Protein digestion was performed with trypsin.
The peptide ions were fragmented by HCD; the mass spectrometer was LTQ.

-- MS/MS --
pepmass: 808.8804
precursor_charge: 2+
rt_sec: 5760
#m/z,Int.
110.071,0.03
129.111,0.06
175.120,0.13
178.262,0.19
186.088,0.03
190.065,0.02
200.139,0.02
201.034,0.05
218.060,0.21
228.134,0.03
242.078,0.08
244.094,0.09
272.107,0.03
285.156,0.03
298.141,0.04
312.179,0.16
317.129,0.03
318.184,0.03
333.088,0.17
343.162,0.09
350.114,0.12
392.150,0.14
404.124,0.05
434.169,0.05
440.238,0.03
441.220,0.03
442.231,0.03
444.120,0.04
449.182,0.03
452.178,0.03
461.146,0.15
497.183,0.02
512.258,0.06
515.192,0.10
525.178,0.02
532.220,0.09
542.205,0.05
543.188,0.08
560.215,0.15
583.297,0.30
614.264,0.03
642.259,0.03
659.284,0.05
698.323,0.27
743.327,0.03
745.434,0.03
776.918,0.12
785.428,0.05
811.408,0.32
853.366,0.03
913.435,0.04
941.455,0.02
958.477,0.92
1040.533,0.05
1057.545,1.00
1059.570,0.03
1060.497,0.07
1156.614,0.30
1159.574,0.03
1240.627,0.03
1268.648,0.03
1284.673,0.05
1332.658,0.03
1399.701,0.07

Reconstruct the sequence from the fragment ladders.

A precursor at m/z 808.8804 with charge 2+ means a neutral mass of 1615.746 Da.

Reading from the C-terminal end, the y series starts at water plus a proton (19.018):
y1 175.120: +156.102 = R
y2 312.179: +137.059 = H
y3 441.220: +129.041 = E
y4 512.258: +71.038 = A
y5 583.297: +71.039 = A
y6 698.323: +115.026 = D
y7 811.408: +113.085 = L/I
y8 958.477: +147.069 = F
y9 1057.545: +99.068 = V
y10 1156.614: +99.069 = V
y11 1284.673: +128.059 = Q
y12 1399.701: +115.028 = D
Intact peptide (MH+) less the final y ion: 217.05 = a gap, perhaps C(+57.02) + G

Here is the b series, read from the N-terminus and starting from a proton (1.007):
b2 218.060: +217.053 = a gap, perhaps C(+57.02) + G
b3 333.088: +115.028 = D
b4 461.146: +128.058 = Q
b5 560.215: +99.069 = V
b6 659.284: +99.069 = V

Result: [217.053 Da]DQVVFLDAAEHR, incomplete where a mass is shown. Each L may be isoleucine.

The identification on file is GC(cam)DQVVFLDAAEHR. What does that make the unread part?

GC(cam) weighs 217.052, for the gap of 217.053.
The whole peptide comes to 1615.741 Da, against 1615.746 measured.

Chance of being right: 99%
Peak labels:
* 175.12 = y1 +R
* 312.18 = y2 +H
* 441.22 = y3 +E
* 512.26 = y4 +A
* 583.30 = y5 +A
* 698.32 = y6 +D
* 811.41 = y7 +L
* 958.48 = y8 +F
* 1057.55 = y9 +V
* 1156.61 = y10 +V
* 1284.67 = y11 +Q
* 1399.70 = y12 +D
* 218.06 = b2 +GC(cam)
* 333.09 = b3 +D
* 461.15 = b4 +Q
* 560.22 = b5 +V
* 659.28 = b6 +V
* 941.46 = y8-NH3
* 444.12 = b4-NH3
* 542.21 = b5-H2O
* 543.19 = b5-NH3
* 642.26 = b6-NH3
* 190.07 = a2
* 532.22 = a5
* 200.14 = int QV-CO
* 228.13 = int QV
* 244.09 = int DQ
* 343.16 = int DQV
* 404.12 = int C(cam)DQ
* 442.23 = int DQVV
* 110.07 = imm H